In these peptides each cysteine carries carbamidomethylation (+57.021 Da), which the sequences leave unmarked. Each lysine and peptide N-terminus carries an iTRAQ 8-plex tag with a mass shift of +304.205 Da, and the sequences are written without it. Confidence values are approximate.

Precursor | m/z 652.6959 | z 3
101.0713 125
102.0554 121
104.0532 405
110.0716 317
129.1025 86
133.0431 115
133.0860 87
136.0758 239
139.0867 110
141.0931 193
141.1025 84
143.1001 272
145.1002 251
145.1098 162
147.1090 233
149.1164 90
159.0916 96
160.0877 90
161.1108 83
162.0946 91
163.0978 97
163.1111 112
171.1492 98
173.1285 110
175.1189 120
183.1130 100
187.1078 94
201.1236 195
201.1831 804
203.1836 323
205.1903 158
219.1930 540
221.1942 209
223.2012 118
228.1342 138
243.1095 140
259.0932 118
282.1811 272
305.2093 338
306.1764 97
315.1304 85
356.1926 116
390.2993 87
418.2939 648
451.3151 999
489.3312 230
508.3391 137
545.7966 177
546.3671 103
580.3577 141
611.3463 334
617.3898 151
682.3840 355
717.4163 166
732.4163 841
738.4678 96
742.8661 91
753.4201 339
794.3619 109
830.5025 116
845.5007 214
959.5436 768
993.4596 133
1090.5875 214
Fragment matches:
104.0532: M immonium
133.0431: C(cam) immonium
228.1342: internal-IN
305.2093: intact tag
306.1764: y2^2+
315.1304: internal-AGAD
390.2993: a1
418.2939: b1
451.3151: y1
489.3312: b2
611.3463: y2
617.3898: b4
682.3840: y3
732.4163: b5
753.4201: y4
845.5007: b6
959.5436: b7
1090.5875: b8
Matches:
1. IAGADINMLAACK, probability 99%
PTMs: only the fixed ones
Share of listed intensity explained: 45%
Cleavages seen: 11 of 12
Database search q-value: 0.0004
Precursor neutral mass: 1955.066 Da
Residues the ladder does not order: G3-A4

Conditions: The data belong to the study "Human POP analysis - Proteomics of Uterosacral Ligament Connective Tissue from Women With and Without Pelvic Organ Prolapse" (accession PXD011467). Origin (species): Homo sapiens. Experimental condition: material: uterosacral ligament connective tissue. Protein cleavage by trypsin. Recorded on Q Exactive.